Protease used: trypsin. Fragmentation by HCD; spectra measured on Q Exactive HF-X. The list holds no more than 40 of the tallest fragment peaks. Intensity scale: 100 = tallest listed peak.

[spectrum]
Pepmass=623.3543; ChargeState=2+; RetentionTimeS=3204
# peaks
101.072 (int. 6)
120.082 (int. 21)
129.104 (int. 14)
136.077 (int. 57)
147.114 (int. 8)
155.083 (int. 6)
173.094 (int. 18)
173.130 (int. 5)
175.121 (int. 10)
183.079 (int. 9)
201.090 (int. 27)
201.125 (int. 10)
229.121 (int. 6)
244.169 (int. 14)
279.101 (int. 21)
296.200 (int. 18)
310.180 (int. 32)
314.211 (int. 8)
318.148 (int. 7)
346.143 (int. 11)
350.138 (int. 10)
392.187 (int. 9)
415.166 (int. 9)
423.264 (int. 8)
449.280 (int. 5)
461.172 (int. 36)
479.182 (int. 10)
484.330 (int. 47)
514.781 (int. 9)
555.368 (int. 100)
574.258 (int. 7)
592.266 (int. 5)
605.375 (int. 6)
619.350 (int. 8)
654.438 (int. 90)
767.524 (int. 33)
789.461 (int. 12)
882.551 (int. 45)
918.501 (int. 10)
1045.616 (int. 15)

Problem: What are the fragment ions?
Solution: 555.368 y(5) | 654.438 y(6) | 136.077 immonium Y | 484.330 y(4) | 882.551 y(8) | 461.172 b(4)-H2O | 767.524 y(7) | 201.090 b(2) | 279.101 YD internal | 173.094 a(2) | 1045.616 y(9) | 346.143 b(3)-H2O | 201.125 DL-CO internal | 175.121 y(1) | 479.182 b(4) | 350.138 AYD internal | 183.079 b(2)-H2O | 392.187 YDL internal | 574.258 b(5)-H2O | 229.121 DL internal | 592.266 b(5)

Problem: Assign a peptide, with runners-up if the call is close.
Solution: EAYDLVAPVLR
Probability correct: 0.99

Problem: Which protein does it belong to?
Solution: 6-phosphogluconate dehydrogenase, decarboxylating (gndA, A0AB35FZZ9, Leuconostoc gelidum), residues 147 to 157; the same sequence is also encoded elsewhere (other genes: 2).